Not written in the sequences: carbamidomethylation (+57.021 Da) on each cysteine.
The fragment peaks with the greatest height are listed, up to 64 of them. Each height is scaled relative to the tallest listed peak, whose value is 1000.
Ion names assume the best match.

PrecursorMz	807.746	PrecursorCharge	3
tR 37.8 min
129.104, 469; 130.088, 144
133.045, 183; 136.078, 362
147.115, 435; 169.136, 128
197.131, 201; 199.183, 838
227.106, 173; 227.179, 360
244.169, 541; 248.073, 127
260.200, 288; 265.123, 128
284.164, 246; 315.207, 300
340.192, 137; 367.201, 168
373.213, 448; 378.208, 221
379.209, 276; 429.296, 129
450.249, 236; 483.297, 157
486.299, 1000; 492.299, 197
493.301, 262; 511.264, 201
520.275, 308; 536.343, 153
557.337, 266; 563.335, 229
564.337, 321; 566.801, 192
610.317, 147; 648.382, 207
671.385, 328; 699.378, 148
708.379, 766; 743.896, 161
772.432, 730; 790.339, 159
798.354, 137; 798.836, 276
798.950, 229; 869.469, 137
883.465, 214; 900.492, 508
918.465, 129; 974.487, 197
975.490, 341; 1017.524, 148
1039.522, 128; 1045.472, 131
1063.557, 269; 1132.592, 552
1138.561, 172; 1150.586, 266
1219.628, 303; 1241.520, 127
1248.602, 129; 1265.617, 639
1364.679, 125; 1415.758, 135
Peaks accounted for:
147.115 → y1+ +K
260.200 → y2+ +L
486.299 → y4+ +PE
557.337 → y5+ +A
671.385 → y6+ +N
772.432 → y7+ +T
900.492 → y8+ +Q
1063.557 → y9+ +Y
1150.586 → y10+ +S
1265.617 → y11+ +D
1364.679 → y12+ +V
227.179 → b2+ +LI
378.208 → b7++
129.104 → y1-H2O+
130.088 → y1-NH3+
883.465 → y8-NH3+
1248.602 → y11-NH3+
284.164 → b5-NH3++
1039.522 → b10-H2O+
199.183 → a2+
227.106 → internal PE
340.192 → internal PEL
136.078 → imm. Y
ID: LIDKNNGNSTVDSYQTNAPELK, 99%
Chemical formula: C102H165N29O39
Theoretical neutral mass: 2420.1819 Da
Matched intensity: 47%
Bond coverage: 13 of 21
Order not shown by the fragments: D3-G7, N8-T10, P19-E20

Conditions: Experimental condition: material: bacterial cells; medium: meat simulation medium; time: exponential growth phase. Protein cleavage by trypsin. Peptides were fragmented with HCD and the spectra were recorded on Q Exactive HF-X.